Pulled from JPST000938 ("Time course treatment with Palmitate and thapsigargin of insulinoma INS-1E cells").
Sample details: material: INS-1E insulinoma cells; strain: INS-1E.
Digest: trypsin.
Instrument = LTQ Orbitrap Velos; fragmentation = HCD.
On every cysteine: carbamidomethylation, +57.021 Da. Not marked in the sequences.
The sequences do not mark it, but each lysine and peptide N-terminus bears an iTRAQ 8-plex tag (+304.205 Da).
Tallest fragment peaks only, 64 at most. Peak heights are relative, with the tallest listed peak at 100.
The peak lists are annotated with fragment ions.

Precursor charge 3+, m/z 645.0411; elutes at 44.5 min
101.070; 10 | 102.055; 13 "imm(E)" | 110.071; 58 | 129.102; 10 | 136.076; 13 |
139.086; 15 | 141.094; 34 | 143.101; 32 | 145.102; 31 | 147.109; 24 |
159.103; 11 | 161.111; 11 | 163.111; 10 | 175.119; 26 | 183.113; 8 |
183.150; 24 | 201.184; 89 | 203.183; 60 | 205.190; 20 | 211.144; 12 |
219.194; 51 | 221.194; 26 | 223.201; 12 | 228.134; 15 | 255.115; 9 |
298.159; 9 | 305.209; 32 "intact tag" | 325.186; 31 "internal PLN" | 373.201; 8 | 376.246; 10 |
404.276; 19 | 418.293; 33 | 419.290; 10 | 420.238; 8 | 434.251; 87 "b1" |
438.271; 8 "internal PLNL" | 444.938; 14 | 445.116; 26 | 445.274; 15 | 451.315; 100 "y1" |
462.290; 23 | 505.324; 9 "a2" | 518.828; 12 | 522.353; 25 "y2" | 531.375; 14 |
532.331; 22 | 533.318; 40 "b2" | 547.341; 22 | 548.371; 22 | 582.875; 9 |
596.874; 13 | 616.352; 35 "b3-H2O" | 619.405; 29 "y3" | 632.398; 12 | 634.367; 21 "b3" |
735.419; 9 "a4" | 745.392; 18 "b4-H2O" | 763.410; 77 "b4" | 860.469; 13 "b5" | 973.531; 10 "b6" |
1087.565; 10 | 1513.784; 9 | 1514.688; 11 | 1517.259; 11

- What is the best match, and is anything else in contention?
  1. EVTEPLNLNPAK [almost certain, 99%]

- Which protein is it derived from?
  N-acylneuraminate cytidylyltransferase (Cmas, P69060, Rattus norvegicus), residues 187 to 198.

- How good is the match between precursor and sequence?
  Error -6.6 ppm vs. calculated m/z 645.0453.